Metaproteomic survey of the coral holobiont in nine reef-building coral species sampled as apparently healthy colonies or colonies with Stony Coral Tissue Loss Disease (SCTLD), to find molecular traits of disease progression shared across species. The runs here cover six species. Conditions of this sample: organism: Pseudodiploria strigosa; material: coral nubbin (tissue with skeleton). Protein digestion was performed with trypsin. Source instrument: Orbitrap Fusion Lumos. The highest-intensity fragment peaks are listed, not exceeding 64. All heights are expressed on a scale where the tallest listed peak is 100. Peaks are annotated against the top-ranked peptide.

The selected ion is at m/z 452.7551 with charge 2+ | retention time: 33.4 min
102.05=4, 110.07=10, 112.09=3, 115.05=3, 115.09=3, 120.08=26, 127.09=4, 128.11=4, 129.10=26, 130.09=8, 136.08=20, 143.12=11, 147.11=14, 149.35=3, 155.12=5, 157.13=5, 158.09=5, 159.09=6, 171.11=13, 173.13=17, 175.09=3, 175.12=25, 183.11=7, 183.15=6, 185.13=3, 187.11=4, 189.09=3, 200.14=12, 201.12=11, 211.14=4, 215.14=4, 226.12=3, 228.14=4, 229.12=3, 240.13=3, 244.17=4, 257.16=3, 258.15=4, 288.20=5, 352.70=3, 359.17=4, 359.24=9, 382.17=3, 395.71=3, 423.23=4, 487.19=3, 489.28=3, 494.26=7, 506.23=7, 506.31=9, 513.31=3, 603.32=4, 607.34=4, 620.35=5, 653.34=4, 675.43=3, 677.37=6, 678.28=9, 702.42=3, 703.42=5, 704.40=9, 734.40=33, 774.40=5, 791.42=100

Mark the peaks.
immonium R-NH3: 112.09
GG internal: 115.05
immonium F: 120.08
a2: 143.12
AI-CO internal: 157.13
y1-NH3: 158.09
b2: 171.11
y1: 175.12
AI internal: 185.13
a3: 200.14
b3: 228.14
y2: 288.20
y3: 359.24
b5-NH3: 382.17
y4-NH3: 489.28
y4: 506.31
y5-NH3: 603.32
y5: 620.35
y6: 677.37
y7: 734.40
y8-NH3: 774.40
y8: 791.42

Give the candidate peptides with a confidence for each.
#1 LGGGNFAIR [0.99]